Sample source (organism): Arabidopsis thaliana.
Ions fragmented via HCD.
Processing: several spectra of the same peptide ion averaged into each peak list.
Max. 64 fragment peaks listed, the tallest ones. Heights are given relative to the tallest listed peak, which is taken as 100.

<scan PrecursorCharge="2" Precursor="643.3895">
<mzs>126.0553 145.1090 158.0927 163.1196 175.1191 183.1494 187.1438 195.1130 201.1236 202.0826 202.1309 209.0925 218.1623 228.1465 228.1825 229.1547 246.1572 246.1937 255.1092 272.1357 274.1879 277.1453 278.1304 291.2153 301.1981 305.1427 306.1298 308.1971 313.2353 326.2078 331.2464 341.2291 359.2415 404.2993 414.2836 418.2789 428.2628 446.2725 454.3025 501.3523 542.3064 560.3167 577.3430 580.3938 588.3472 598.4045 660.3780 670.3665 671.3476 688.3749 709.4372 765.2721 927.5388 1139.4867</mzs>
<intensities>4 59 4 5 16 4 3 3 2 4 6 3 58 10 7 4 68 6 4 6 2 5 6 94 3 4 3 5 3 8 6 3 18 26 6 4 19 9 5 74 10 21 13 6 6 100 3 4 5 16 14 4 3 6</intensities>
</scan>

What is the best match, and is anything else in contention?
[iTRAQ4plex]-TISNQPPLK[iTRAQ4plex] (0.99)

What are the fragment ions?
145.1090 cleaved tag, 195.1130 PP internal, 201.1236 IS internal, 202.0826 SN internal, 218.1623 a1, 246.1572 b1, 274.1879 y1-NH3, 291.2153 y1, 308.1971 PPL internal, 331.2464 a2, 341.2291 b2-H2O, 359.2415 b2, 404.2993 y2, 418.2789 a3, 428.2628 b3-H2O, 446.2725 b3, 501.3523 y3, 542.3064 b4-H2O, 560.3167 b4, 580.3938 y4-H2O, 598.4045 y4, 660.3780 a5, 670.3665 b5-H2O, 671.3476 b5-NH3, 688.3749 b5, 709.4372 y5-NH3, 927.5388 y7